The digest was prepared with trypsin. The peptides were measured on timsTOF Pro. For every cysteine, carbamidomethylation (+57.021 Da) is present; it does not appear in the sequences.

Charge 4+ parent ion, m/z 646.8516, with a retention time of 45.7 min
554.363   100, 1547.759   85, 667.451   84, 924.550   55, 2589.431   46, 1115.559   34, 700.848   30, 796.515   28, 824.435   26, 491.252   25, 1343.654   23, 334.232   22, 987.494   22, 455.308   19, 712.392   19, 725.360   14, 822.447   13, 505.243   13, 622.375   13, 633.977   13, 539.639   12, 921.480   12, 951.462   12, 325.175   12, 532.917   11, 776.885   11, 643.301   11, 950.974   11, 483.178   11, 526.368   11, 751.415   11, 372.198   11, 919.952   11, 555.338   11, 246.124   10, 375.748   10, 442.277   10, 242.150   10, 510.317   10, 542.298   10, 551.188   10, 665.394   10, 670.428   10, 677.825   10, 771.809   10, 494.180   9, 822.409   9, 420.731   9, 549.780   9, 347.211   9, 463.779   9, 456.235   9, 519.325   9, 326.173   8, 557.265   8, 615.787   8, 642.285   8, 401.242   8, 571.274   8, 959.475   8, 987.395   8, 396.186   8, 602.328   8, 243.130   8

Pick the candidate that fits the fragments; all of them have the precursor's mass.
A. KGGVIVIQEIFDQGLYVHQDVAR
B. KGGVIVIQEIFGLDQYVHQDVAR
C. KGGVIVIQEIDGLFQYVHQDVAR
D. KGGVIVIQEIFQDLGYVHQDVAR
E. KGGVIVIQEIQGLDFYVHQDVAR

(B)
Matches among the b and y ions: 11 for A, 14 for B, 11 for C, 11 for D and 10 for E.

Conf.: near certain, 99%
Peak labels:
725.360 → y6+
824.435 → y7+
987.494 → y8+
1115.559 → y9+
615.787 → y10++
1343.654 → y11+
700.848 → y12++
1547.759 → y13+
959.475 → y16++
554.363 → b6+
667.451 → b7+
334.232 → b7++
924.550 → b9+
519.325 → b10++
571.274 → y5-NH3+
549.780 → y9-NH3++
822.409 → y14-NH3++
950.974 → y16-NH3++
510.317 → b10-H2O++
526.368 → a6+
242.150 → internal IQ